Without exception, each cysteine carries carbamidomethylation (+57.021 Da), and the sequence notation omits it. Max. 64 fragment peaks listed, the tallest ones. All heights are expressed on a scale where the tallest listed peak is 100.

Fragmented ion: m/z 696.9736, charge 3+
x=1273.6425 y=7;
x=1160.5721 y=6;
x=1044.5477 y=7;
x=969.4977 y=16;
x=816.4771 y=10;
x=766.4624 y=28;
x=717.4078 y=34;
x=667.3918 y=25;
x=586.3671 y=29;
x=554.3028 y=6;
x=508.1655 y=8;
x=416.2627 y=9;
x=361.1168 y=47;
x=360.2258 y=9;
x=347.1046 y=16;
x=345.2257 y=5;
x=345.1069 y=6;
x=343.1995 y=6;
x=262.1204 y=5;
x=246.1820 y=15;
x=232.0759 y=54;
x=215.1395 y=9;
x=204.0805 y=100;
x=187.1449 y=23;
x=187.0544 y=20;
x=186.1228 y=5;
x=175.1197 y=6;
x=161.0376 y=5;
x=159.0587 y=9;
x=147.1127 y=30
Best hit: CAELCGEYHSMMLFNVK
Probability: 0.90
Competing matches: nothing close
Matched intensity: 53%; Backbone bonds with an ion: 6 of 16; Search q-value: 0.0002; Residues the ladder does not order: C1-A2, L4-H9, S10-F14
Ion assignments:
204.0805 → a2
232.0759 → b2
361.1168 → b3
147.1127 → y1
969.4977 → y8
347.1046 → internal CGE
246.1820 → y2
360.2258 → y3
343.1995 → y3-NH3
262.1204 → internal FN

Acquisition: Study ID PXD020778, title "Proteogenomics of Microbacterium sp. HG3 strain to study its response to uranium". Derived from Microbacterium sp. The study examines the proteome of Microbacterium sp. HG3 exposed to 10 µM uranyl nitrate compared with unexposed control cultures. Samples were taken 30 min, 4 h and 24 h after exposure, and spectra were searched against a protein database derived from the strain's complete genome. The digestion used trypsin. MS instrument: Q Exactive HF.